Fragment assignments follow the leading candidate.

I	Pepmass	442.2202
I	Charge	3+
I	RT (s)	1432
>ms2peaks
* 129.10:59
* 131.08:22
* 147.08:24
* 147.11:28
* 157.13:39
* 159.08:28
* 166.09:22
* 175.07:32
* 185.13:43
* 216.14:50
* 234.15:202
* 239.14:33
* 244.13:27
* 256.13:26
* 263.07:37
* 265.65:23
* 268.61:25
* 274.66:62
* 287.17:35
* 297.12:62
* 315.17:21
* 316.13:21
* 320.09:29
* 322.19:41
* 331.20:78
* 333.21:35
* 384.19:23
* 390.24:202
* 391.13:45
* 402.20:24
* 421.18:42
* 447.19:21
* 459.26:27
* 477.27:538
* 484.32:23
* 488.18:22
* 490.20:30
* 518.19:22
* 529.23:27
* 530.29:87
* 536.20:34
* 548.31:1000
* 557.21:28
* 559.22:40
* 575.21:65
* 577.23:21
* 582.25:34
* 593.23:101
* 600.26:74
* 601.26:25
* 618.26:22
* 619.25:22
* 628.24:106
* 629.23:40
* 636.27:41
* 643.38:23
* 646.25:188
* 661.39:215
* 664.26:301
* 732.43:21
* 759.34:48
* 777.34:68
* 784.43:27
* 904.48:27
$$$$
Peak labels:
mz,ion
147.11,y1
234.15,y2
333.21,y3
390.24,y4
477.27,y5
239.14,y5++
548.31,y6
274.66,y6++
661.39,y7
331.20,y7++
732.43,y8
904.48,y10
175.07,b2
421.18,b4
536.20,b5
593.23,b6
664.26,b7
777.34,b8
129.10,y1-H2O
216.14,y2-H2O
459.26,y5-H2O
530.29,y6-H2O
265.65,y6-H2O++
643.38,y7-H2O
322.19,y7-H2O++
256.13,b3-H2O
518.19,b5-H2O
529.23,b6-CH4SO
575.21,b6-H2O
600.26,b7-CH4SO
646.25,b7-H2O
759.34,b8-H2O
147.08,a2
636.27,a7
131.08,int. AS-CO
157.13,int. AI-CO
159.08,int. AS
185.13,int. AI
244.13,int. SGV
263.07,int. M[+15.9949]D
315.17,int. ASGV
320.09,int. M[+15.9949]DG
391.13,int. M[+15.9949]DGA
Proposed peptide: SSVM[+15.9949]DGAIASGVSK - 99%
Formula: C53H93N15O22S
Calculated monoisotopic mass: 1323.6340 Da
Bonds covered: 11 of 13
Order taken from the database: V3-M4

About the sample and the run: The sample was sourced from Homo sapiens. Enzymatic digestion was performed using trypsin. The method of fragmentation was HCD.